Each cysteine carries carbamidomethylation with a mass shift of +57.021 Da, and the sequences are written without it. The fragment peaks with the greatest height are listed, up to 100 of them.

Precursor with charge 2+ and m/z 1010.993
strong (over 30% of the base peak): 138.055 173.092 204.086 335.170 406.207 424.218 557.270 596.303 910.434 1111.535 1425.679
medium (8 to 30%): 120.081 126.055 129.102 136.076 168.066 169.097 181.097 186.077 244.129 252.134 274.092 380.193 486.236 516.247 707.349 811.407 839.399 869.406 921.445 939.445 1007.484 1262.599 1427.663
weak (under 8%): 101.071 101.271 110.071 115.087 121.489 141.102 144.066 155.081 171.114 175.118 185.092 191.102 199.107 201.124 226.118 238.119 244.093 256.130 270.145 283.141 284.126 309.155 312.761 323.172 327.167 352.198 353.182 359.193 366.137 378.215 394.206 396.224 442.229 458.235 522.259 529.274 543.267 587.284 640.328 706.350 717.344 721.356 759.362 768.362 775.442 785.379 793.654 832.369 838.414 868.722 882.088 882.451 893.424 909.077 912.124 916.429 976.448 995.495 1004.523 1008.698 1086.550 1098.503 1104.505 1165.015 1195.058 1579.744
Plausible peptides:
1. APPGAYPGQAPPSAYPGPTAPG [almost certain]
Chemical formula: C93H133N23O28 | Share of listed intensity explained: 56% | From protein: Galectin-3 (Lgals3, P16110) | Organism: Mus musculus | Residues the ladder does not order: A1-P2, P3-G4, P7-Q9, P12-A14, P16-G17, P18-T19, P21-G22
Assignments:
173.09,y2 +PG
244.13,y3 +A
442.23,y5 +PT
596.30,y7 +PG
759.36,y8 +Y
1111.54,y12
169.10,b2 +AP
323.17,b4 +PG
394.21,b5 +A
557.27,b6 +Y
839.40,b9 +PGQ
910.43,b10 +A
1007.48,b11 +P
1262.60,b14 +PSA
1425.68,b15 +Y
1579.74,b17 +PG
155.08,y2-H2O
226.12,y3-H2O
327.17,y4-H2O
424.22,y5-H2O
893.42,b10-NH3
1086.55,b12-H2O
141.10,a2
529.27,a6
811.41,a9
171.11,internal PT-CO
181.10,internal PT-H2O
185.09,internal PS
199.11,internal PT
238.12,internal PSA-H2O
252.13,internal PPG
256.13,internal PSA
270.15,internal PTA
353.18,internal APPS
486.24,internal PPGAY
101.07,immonium Q
136.08,immonium Y

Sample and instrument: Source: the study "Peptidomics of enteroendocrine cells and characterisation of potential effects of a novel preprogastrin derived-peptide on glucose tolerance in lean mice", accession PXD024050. Sample origin: Mus musculus. Peptidomics of mouse enteroendocrine cells (FACS-purified NeuroD1/YFP-positive cells), gastrointestinal tissue and primary intestinal culture supernatants to identify novel gut-derived peptides. Designs include regional comparison along the gut, basal versus forskolin/IBMX/glucose-stimulated secretion, and lean versus high fat diet-fed mice. Selected candidate peptides were then tested in vivo for effects on glucose tolerance. These are peptides measured without any protease digest. Acquired on Q Exactive.